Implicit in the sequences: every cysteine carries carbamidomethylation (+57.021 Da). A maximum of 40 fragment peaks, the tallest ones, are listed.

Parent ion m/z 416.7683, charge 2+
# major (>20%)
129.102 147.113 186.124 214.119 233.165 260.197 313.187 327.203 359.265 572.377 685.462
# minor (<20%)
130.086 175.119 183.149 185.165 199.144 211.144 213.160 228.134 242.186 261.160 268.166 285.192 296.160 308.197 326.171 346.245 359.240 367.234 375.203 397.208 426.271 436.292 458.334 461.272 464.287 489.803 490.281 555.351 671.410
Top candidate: FINVVLK
Probability correct: 99%
Mods: none; Elemental formula: C41H69N9O9; Monoisotopic mass: 831.5218 Da; Mass error: +0.3 ppm; Bonds covered: 6 of 6; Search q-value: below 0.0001; From protein: Small ribosomal subunit protein uS8 (rpsH, A0AA86AQM2); Location: 58-64; Order not shown by the fragments: none
Ion assignments:
129.102	y1-18
130.086	y1-17
147.113	y1
185.165	int(VL-28)
186.124	int(NV-28)
199.144	int(VV)
213.160	int(VL)
214.119	int(NV)
228.134	int(IN)
233.165	a2
242.186	y2-18
260.197	y2
261.160	b2
313.187	int(NVV)
327.203	int(INV)
359.265	y3
375.203	b3
426.271	int(INVV)
458.334	y4
555.351	y5-17
572.377	y5
685.462	y6

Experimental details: Organisms in this study: Sulfurospirillum multivorans and Sulfurospirillum cavolei NBRC 109482. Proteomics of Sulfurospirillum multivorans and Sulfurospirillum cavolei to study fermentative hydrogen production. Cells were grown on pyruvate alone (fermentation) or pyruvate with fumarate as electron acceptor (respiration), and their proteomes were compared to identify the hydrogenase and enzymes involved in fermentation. Experimental condition: material: cells; extract: crude extract, short SDS gel cleanup. The proteins underwent trypsin digestion. Instrument and fragmentation method: Orbitrap Fusion, HCD.